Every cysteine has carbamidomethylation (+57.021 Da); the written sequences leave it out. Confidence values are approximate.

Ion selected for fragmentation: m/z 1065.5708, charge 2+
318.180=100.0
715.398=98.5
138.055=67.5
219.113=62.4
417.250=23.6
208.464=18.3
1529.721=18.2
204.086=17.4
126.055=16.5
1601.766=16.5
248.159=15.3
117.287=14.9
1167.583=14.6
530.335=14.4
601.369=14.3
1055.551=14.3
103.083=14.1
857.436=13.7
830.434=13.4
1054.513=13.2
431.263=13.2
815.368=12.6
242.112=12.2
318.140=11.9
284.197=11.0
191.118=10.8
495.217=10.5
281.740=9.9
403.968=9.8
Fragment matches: 191.118 -> a(2); 219.113 -> b(2); 248.159 -> y(2); 284.197 -> int. VLA; 318.180 -> b(3); 417.250 -> b(4); 530.335 -> b(5); 601.369 -> b(6); 715.398 -> y(6); 830.434 -> y(7); 857.436 -> y(15)++; 1054.513 -> y(9); 1167.583 -> y(10)
Leading candidate: AFVVLASQFLSHDPEQLTK, 0.99
PTMs: none; Elemental formula: C98H152N24O29; Precursor error: +5.3 ppm; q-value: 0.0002; Observed mass: 2129.127 Da

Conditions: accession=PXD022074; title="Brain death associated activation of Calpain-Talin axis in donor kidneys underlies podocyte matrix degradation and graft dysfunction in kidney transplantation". The origin of the sample is Homo sapiens. Digestion was done with trypsin. Instrument for these spectra: Q Exactive HF.